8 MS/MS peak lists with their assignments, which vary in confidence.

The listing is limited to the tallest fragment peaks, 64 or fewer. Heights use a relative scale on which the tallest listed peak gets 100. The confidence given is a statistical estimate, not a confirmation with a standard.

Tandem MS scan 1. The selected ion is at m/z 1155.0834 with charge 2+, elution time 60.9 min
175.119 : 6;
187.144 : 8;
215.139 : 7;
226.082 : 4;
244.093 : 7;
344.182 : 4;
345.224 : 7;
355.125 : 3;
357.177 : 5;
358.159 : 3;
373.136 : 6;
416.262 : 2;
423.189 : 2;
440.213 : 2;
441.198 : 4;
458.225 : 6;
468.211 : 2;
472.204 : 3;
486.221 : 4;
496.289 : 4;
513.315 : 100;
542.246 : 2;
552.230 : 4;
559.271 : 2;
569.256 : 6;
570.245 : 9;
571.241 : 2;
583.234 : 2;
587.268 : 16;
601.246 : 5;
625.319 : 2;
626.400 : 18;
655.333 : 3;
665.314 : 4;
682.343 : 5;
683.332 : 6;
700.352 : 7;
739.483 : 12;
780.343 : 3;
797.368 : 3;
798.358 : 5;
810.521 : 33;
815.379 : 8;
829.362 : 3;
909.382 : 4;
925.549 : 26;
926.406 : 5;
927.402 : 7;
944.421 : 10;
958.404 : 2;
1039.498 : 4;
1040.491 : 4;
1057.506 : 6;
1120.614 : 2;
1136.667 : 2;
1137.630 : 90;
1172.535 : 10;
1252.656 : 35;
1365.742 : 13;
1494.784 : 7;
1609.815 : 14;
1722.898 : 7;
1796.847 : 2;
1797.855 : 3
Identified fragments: y(1) +R 175.119 | y(3) +GL 345.224 | y(4) +A 416.262 | y(5) +P 513.315 | y(6) +L 626.400 | y(7) +L 739.483 | y(8) +A 810.521 | y(9) +N[Deamidated] 925.549 | y(11) +PD 1137.630 | y(12) +D 1252.656 | y(13) +L 1365.742 | y(14) +E 1494.784 | y(15) +D 1609.815 | y(16) +L 1722.898 | b(2) +TL 215.139 | b(3) +E 344.182 | b(4) +N 458.225 | b(5) +E 587.268 | b(6) +L 700.352 | b(7) +D 815.379 | b(8) +E 944.421 | b(9) +L 1057.506 | b(10) +D 1172.535 | b(16) 1796.847 | y(5)-NH3 496.289 | b(4)-H2O 440.213 | b(4)-NH3 441.198 | b(5)-H2O 569.256 | b(5)-NH3 570.245 | b(6)-H2O 682.343 | b(6)-NH3 683.332 | b(7)-H2O 797.368 | b(7)-NH3 798.358 | b(8)-H2O 926.406 | b(8)-NH3 927.402 | b(9)-H2O 1039.498 | a(2) 187.144 | a(5) 559.271 | int(EN-H2O) 226.082 | int(EN) 244.093 | int(ENE-H2O) 355.125 | int(LEN) 357.177 | int(ELD) 358.159 | int(ENE) 373.136 | int(NELD) 472.204 | int(LENE) 486.221 | int(PDN[Deamidated]ALL) 625.319 | b(16) 13C 1797.855
Peptide candidates:
* TLENELDELDPDN[Deamidated]ALLPAGLR (confident)
Species: Homo sapiens | Precursor neutral mass: 2308.152 Da | Residues the ladder does not order: T1-L2, P11-D12, G19-L20

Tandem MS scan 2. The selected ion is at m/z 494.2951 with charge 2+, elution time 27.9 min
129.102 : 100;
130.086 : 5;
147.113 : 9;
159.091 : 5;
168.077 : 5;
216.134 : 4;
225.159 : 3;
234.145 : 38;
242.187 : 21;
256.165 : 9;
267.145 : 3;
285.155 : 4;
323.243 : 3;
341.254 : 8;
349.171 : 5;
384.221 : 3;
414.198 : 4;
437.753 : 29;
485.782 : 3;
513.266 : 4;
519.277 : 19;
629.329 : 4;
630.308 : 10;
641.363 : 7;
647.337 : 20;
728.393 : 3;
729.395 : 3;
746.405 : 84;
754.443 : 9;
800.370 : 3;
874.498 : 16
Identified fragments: y(1) +K 147.113 | y(2) +S 234.145 | y(3) +N[Deamidated] 349.171 | y(5) +GL 519.277 | y(6) +Q 647.337 | y(7) +V 746.405 | y(8) +K 874.498 | y(8)(2+) 437.753 | b(2) +IK 242.187 | b(3) +V 341.254 | b(7) 754.443 | y(1)-H2O 129.102 | y(1)-NH3 130.086 | y(2)-H2O 216.134 | y(6)-H2O 629.329 | y(6)-NH3 630.308 | y(7)-H2O 728.393 | b(2)-NH3 225.159 | b(3)-H2O 323.243 | precursor-NH3(2+) 485.782 | int(VQG) 285.155 | int(QGLN[Deamidated]) 414.198
Peptide candidates:
* IKVQGLN[Deamidated]SK (confident)
Species: Homo sapiens | Precursor neutral mass: 986.576 Da | Residues the ladder does not order: G5-L6

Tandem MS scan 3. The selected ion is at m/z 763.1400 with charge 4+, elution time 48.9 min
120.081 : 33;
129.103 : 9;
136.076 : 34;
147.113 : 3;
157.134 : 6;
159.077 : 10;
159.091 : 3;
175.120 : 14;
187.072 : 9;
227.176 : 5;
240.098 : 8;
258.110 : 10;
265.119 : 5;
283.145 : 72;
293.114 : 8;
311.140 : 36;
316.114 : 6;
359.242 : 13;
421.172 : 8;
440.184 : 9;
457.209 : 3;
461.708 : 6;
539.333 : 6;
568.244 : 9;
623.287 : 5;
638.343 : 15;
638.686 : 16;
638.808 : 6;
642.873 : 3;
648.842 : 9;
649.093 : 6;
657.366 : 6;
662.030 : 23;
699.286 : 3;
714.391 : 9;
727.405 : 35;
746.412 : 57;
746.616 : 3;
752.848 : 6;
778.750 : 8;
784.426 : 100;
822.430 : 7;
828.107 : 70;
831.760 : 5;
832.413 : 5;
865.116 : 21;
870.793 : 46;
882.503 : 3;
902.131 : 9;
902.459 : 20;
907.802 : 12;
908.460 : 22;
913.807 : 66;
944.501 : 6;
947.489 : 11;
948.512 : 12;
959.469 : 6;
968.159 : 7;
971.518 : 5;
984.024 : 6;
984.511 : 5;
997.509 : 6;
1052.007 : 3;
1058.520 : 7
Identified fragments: y(1) +R 175.120 | y(3) +IA 359.242 | y(12)(2+) 642.873 | y(19)(3+) 662.030 | y(21)(3+) +PV 727.405 | y(22)(3+) +G 746.412 | y(23)(3+) +N 784.426 | y(24)(3+) +M 828.107 | y(25)(3+) +Q 870.793 | y(26)(3+) +E 913.807 | y(27)(3+) +Y 968.159 | b(2) +FY 311.140 | b(3) +E 440.184 | b(4) +Q 568.244 | b(5) +M 699.286 | y(18)-NH3(2+) 948.512 | y(19)-NH3(2+) 984.024 | a(2) 283.145 | int(AS) 159.077 | int(IL) 227.176 | int(EQ-H2O) 240.098 | int(EQ) 258.110 | int(YE-CO) 265.119 | int(YE) 293.114 | int(YEQ) 421.172 | imm(F) 120.081 | imm(Y) 136.076
Peptide candidates:
* FYEQMNGPVAGASRQENGASVILRDIAR (probable)
Species: Homo sapiens | Precursor neutral mass: 3048.531 Da | Residues the ladder does not order: P8-V9, A10-E16, N17-D25, I26-A27

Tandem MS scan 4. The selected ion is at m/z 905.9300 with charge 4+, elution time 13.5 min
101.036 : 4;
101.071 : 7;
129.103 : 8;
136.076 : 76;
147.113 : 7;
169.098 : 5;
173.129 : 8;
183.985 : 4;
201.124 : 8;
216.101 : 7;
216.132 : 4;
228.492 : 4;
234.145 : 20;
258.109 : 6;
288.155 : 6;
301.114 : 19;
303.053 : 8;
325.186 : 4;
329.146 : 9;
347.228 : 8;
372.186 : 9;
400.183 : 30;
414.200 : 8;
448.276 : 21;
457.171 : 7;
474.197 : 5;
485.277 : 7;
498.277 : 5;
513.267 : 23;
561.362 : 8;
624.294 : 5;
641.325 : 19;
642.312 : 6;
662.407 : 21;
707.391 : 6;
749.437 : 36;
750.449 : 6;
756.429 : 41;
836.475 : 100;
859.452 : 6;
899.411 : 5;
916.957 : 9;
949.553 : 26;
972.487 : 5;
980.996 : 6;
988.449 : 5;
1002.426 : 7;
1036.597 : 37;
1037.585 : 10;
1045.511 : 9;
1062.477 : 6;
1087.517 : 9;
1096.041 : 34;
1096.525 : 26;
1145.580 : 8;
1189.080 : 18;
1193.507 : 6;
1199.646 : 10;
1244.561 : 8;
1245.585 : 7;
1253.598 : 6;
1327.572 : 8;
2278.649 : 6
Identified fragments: y(1) +K 147.113 | y(2) +S 234.145 | y(3) +L 347.228 | y(4) +T 448.276 | y(5) +L 561.362 | y(6) +T 662.407 | y(7) +S 749.437 | y(8) +S 836.475 | y(9) +L 949.553 | y(10) +S 1036.597 | y(11) +Y 1199.646 | y(16)(2+) 859.452 | y(17)(2+) +D 916.957 | y(18)(2+) +Q 980.996 | y(19)(2+) +E 1045.511 | y(20)(2+) +T 1096.041 | y(21)(2+) +V 1145.580 | y(22)(2+) +S 1189.080 | y(23)(2+) +E 1253.598 | b(3) +VDN 329.146 | b(4) +A 400.183 | b(5) +L 513.267 | b(6) +Q 641.325 | b(12) 1244.561 | y(1)-H2O 129.103 | y(2)-H2O 216.132 | y(18)-NH3(2+) 972.487 | y(20)-NH3(2+) 1087.517 | b(6)-NH3 624.294 | b(25)-H2O(2+) 1327.572 | a(4) 372.186 | int(VT-CO) 173.129 | int(VT) 201.124 | int(QE) 258.109 | int(SVT) 288.155 | int(DNA) 301.114 | int(DNAL) 414.200 | imm(Q) 101.071 | imm(Y) 136.076
Peptide candidates:
* VDNALQSGN[Deamidated]SQESVTEQDSKDSTYSLSSTLTLSK (unlikely)
* VDNALQSGNSQ[Deamidated]ESVTEQDSKDSTYSLSSTLTLSK (unlikely)
* VDNALQSGNSQESVTEQDSKDSTYSLSSTLTLSK picked at isotope +1 (unlikely)
* VDNALQ[Deamidated]SGNSQESVTEQDSKDSTYSLSSTLTLSK (unlikely)
Precursor neutral mass: 3619.691 Da

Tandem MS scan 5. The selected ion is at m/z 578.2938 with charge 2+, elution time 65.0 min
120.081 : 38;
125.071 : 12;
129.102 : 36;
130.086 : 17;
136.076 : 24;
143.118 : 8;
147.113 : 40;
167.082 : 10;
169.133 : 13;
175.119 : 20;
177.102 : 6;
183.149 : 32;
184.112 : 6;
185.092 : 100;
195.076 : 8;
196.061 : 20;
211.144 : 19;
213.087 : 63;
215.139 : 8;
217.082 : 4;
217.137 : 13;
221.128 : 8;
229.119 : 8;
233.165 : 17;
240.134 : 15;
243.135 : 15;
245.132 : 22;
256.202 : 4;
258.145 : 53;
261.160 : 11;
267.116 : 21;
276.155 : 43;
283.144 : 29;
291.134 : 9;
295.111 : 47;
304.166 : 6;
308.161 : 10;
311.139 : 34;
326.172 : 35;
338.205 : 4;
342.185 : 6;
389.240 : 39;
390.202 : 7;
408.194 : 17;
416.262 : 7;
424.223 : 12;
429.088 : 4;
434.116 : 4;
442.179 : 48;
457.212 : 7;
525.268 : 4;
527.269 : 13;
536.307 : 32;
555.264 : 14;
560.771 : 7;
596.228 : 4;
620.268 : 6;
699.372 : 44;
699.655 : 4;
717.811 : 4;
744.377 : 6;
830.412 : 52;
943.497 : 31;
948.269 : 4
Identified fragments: y(1) +K 147.113 | y(2) +E 276.155 | y(3) +I 389.240 | y(4) +F 536.307 | y(5) +Y 699.372 | y(6) +M 830.412 | y(7) +L 943.497 | b(2) +DP 213.087 | b(3) +L 326.172 | b(4) +M 457.212 | y(1)-H2O 129.102 | y(1)-NH3 130.086 | y(2)-H2O 258.145 | b(2)-H2O 195.076 | b(3)-H2O 308.161 | a(2) 185.092 | int(PL-CO) 183.149 | int(PL) 211.144 | int(IE-CO) 215.139 | int(LM-CO) 217.137 | int(FI-CO) 233.165 | int(IE) 243.135 | int(LM) 245.132 | int(FI) 261.160 | int(MY-CO) 267.116 | int(YF-CO) 283.144 | int(MY) 295.111 | int(YF) 311.139 | int(PLM) 342.185 | int(FIE) 390.202 | int(LMY) 408.194 | int(YFI) 424.223 | int(MYF) 442.179 | int(LMYF) 555.264 | imm(F) 120.081 | imm(Y) 136.076
Peptide candidates:
* DPLMYFIEK (confident)
Species: Homo sapiens | Precursor neutral mass: 1154.573 Da | Residues the ladder does not order: D1-P2

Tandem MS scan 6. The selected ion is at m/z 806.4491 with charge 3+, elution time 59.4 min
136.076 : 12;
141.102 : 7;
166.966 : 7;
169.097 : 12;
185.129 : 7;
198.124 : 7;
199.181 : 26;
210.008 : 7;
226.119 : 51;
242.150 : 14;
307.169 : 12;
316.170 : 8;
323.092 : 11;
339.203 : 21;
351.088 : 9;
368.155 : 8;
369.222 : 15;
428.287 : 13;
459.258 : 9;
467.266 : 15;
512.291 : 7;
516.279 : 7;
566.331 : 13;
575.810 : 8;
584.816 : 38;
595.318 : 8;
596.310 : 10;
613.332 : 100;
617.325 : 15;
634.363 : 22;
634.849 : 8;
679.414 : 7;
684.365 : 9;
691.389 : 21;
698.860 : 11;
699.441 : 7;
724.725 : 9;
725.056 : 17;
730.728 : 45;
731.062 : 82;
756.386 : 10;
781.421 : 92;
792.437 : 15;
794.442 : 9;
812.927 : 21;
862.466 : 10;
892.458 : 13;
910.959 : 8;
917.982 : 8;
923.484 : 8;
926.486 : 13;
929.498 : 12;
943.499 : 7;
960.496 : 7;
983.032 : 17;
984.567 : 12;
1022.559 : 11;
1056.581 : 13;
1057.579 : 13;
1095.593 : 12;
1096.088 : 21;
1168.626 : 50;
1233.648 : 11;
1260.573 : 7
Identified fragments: y(3) +PPR 369.222 | y(6) +PPA 634.363 | y(7) +G 691.389 | y(8) +T 792.437 | y(9) +H 929.498 | y(12) +PAA 1168.626 | y(12)(2+) 584.816 | y(15)(2+) +DEV 756.386 | y(16)(2+) +L 812.927 | y(17)(2+) +V 862.466 | y(18)(2+) +Q 926.486 | y(19)(2+) +L 983.032 | y(21)(2+) +PQ 1095.593 | y(21)(3+) 730.728 | y(12)-H2O(2+) 575.810 | y(18)-NH3(2+) 917.982 | a(2) 199.181 | int(IPQ) 339.203 | int(PQLQV) 566.331 | int(PQLQVL) 679.414 | y(21)(3+) 13C 731.062 | y(21)(2+) 13C 1096.088
Peptide candidates:
* LIPQLQVLDEVPAAHTGPPAPPR picked at isotope +1 (probable)
Species: Homo sapiens | Precursor neutral mass: 2416.325 Da (M+1 peak) | Residues the ladder does not order: P3-Q4, D9-V11, P12-A14, P18-A20, P21-R23

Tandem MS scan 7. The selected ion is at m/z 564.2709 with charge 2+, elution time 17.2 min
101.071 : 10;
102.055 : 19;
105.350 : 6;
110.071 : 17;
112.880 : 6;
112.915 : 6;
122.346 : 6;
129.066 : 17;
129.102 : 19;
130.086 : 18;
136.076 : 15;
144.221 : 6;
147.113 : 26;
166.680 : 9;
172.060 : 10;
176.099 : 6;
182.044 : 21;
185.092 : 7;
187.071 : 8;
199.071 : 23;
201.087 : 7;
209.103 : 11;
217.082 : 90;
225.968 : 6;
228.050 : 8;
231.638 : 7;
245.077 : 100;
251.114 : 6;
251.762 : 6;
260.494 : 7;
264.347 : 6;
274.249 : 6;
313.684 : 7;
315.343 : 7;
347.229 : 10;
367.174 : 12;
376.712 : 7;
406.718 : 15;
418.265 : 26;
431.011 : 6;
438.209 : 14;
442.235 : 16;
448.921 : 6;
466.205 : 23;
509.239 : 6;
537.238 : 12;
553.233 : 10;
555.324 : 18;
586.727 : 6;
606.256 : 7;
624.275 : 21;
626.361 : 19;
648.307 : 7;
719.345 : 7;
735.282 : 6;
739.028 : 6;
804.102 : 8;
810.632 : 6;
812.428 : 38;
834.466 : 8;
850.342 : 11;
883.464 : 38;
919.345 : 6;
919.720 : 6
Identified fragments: y(1) +K 147.113 | y(3) +SI 347.229 | y(4) +A 418.265 | y(5) +H 555.324 | y(6) +A 626.361 | y(6)(2+) 313.684 | y(8) +GE 812.428 | y(8)(2+) 406.718 | y(9) +A 883.464 | y(9)(2+) 442.235 | b(2) +N[Deamidated]E 245.077 | y(1)-H2O 129.102 | y(1)-NH3 130.086 | b(2)-NH3 228.050 | a(2) 217.082 | int(AG-CO) 101.071 | int(AG) 129.066 | int(GE) 187.071 | int(EA) 201.087 | int(AH) 209.103 | int(AHAS) 367.174 | imm(E) 102.055 | imm(H) 110.071
Peptide candidates:
* N[Deamidated]EAGEAHASIK (confident)
Species: Homo sapiens | Precursor neutral mass: 1126.527 Da | Residues the ladder does not order: N1-E2, G4-E5, S9-I10

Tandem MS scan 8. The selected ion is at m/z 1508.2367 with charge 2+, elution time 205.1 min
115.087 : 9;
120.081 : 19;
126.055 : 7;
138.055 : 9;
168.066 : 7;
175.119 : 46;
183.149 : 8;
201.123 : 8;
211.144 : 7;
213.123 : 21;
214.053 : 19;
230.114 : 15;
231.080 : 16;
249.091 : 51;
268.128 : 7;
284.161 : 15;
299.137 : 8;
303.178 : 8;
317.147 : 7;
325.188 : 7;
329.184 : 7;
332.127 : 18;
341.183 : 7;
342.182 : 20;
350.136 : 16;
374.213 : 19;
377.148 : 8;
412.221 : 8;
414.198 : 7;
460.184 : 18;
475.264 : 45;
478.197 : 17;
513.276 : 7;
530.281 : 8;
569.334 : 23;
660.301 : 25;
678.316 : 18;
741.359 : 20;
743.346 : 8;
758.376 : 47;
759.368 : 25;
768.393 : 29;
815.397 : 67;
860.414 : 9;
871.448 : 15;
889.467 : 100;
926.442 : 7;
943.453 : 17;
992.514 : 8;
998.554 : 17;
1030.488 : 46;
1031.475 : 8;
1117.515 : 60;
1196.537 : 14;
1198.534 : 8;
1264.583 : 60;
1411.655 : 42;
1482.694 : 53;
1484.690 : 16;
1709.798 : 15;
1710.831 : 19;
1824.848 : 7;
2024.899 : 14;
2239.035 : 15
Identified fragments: y(1) +R 175.119 | y(2) +Q 303.178 | y(3) +A 374.213 | y(4) +T 475.264 | y(7) +PGE 758.376 | y(8) +G 815.397 | y(9) +Q 943.453 | y(10) +S 1030.488 | y(11) +S 1117.515 | y(12) +F 1264.583 | y(13) +F 1411.655 | y(14) +A 1482.694 | y(16) +NI 1709.798 | y(17) +D 1824.848 | y(19) +AE 2024.899 | y(21) +TL 2239.035 | b(2) +TM[Oxidation] 249.091 | b(3) +T 350.136 | b(4) +Q 478.197 | b(6) +SL 678.316 | y(7)-NH3 741.359 | y(9)-NH3 926.442 | b(2)-H2O 231.080 | b(3)-H2O 332.127 | b(4)-CH4SO 414.198 | b(4)-H2O 460.184 | b(6)-H2O 660.301 | b(7)-H2O 759.368 | b(8)-H2O 860.414 | b(10)-CH4SO 998.554 | int(SL) 201.123 | int(TQ) 230.114 | int(TQS) 317.147 | int(M[Oxidation]TQ) 377.148 | imm(F) 120.081
Peptide candidates:
* TM[Oxidation]TQSLVTLAEDNIAFFSSQGPGETAQR (confident)
Species: Homo sapiens | Precursor neutral mass: 3014.459 Da | Residues the ladder does not order: T1-M2, S5-L6, T8-L9, A10-E11, N13-I14, P22-E24

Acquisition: Species of origin: Homo sapiens. The peptides result from digestion with trypsin. MS2 fragmentation method: HCD.